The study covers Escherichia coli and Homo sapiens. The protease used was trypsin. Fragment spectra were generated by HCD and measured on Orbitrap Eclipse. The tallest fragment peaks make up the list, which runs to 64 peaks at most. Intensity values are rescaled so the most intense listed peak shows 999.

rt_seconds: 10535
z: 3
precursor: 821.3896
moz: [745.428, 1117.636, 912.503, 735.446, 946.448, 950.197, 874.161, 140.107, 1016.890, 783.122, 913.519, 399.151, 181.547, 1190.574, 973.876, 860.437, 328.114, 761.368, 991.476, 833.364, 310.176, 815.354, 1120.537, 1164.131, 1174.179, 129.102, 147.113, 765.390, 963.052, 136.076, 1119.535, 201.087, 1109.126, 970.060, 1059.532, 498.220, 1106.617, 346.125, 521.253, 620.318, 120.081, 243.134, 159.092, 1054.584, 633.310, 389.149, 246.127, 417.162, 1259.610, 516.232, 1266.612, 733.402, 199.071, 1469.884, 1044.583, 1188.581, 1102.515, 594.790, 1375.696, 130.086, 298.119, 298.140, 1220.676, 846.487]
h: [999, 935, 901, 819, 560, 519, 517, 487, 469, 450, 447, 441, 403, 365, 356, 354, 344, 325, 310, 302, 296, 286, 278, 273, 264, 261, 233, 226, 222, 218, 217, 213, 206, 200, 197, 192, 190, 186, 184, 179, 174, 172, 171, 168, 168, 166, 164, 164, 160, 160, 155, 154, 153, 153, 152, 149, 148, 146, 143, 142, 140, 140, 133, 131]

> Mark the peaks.
| m/z | ion |
|---|---|
| 147.113 | y(1) +K |
| 633.310 | y(5) |
| 761.368 | y(6) +Q |
| 860.437 | y(7) +V |
| 991.476 | y(8) +M |
| 1119.535 | y(9) +Q |
| 1190.574 | y(10) +A |
| 1375.696 | y(11) +K[+57.0215] |
| 346.125 | b(3) +ESE |
| 417.162 | b(4) +A |
| 516.232 | b(5) +V |
| 129.102 | y(1)-H2O |
| 130.086 | y(1)-NH3 |
| 1102.515 | y(9)-NH3 |
| 199.071 | b(2)-H2O |
| 328.114 | b(3)-H2O |
| 399.151 | b(4)-H2O |
| 498.220 | b(5)-H2O |
| 159.092 | immonium W |
| 1120.537 | y(9) M+1 |

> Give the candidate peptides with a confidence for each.
ESEAVEWQQK[+57.0215]AQMVQEDLEK
Assignment confidence: 85%
Alternatives: none in contention

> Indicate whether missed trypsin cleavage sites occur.
None present.